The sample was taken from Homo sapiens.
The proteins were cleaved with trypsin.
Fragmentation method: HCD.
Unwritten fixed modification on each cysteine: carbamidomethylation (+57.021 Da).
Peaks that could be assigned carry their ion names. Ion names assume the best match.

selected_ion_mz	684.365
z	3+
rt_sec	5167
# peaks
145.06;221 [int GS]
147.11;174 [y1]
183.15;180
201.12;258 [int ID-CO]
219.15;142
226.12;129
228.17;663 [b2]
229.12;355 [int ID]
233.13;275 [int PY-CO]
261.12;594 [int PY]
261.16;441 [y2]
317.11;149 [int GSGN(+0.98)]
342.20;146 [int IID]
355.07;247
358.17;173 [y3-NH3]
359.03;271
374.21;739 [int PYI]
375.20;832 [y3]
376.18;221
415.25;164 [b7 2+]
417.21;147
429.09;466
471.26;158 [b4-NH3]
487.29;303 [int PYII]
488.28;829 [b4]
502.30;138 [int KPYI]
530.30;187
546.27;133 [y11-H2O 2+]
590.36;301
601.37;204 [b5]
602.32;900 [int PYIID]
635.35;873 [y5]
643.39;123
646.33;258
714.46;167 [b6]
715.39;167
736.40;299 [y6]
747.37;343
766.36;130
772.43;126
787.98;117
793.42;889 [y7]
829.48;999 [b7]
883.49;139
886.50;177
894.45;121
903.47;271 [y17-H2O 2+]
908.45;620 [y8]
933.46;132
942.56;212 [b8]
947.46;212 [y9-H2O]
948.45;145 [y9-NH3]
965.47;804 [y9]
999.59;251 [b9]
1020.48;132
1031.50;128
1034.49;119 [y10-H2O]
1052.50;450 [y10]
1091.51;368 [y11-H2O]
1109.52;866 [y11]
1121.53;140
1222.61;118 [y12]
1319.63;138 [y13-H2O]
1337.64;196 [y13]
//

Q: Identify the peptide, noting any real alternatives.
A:
* VKPYIIDLGSGN(+0.98)GTFLNNK | 99%

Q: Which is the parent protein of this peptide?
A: Smad nuclear-interacting protein 1 (SNIP1, Q8TAD8), residues 324 to 342.

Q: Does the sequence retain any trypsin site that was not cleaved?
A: Count: 0.

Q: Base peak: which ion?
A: m/z 829.48 corresponds to b7, i.e. the first 7 residues (VKPYIID), charge 1+.